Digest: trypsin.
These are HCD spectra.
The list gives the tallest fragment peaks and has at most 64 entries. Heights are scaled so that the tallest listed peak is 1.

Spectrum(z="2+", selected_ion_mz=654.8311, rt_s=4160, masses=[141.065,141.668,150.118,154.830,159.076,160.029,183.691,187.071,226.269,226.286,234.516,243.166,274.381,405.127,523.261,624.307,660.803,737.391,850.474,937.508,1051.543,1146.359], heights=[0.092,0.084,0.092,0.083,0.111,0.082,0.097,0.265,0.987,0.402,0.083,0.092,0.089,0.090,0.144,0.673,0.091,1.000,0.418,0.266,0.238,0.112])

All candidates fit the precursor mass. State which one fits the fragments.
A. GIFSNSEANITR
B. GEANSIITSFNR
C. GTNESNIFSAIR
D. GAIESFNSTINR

It is B, GEANSIITSFNR.

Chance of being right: 99%
Marked peaks: y6 at 737.39 | y5 at 624.31 | y7 at 850.47 | y8 at 937.51 | b2 at 187.07 | y9 at 1051.54 | y4 at 523.26 | a2 at 159.08